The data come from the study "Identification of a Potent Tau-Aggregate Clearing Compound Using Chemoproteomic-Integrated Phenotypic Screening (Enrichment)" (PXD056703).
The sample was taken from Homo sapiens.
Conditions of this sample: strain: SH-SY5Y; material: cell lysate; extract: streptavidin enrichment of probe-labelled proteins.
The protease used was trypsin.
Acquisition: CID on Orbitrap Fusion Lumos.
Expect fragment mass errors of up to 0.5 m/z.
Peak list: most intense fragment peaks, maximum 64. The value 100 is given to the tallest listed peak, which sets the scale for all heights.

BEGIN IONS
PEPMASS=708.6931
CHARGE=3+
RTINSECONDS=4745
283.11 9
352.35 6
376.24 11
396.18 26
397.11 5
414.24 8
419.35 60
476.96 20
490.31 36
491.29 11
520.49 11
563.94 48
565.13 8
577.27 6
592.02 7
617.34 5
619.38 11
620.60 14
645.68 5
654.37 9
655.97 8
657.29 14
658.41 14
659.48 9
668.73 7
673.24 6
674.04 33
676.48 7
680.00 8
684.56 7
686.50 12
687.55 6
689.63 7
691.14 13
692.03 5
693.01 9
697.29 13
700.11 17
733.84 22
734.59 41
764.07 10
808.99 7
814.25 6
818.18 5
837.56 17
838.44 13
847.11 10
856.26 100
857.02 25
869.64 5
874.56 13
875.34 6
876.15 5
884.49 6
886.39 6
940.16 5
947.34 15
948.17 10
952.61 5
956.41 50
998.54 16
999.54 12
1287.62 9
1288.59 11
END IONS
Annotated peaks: 283.11 [b3-H2O], 376.24 [y1], 396.18 [b4-H2O], 397.11 [b4-H2O 13C], 414.24 [b4], 419.35 [y5²⁺], 476.96 [y6²⁺], 490.31 [y2], 491.29 [y2 13C], 520.49 [y7²⁺], 563.94 [y8²⁺], 620.60 [y9²⁺], 655.97 [y10²⁺], 657.29 [a7], 693.01 [b14²⁺], 764.07 [y12²⁺], 808.99 [b16-H2O²⁺], 814.25 [b8], 818.18 [b16²⁺], 837.56 [y5], 847.11 [y14-H2O²⁺], 856.26 [y14²⁺], 952.61 [y6], 956.41 [y16²⁺], 998.54 [b10], 999.54 [b10 13C], 1287.62 [b13]
Peptide candidates: {"NVSIPSSEALSSDPSYNK(tmt)": "high"}
PTMs: a TMT 6/10/11-plex tag on K18; Calculated monoisotopic mass: 2123.0585 Da; Backbone bonds with an ion: 12 of 17; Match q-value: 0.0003; Organism: Homo sapiens; Order not shown by the fragments: N1-V2, S3-I4, P5-S6, S7-E8, S15-Y16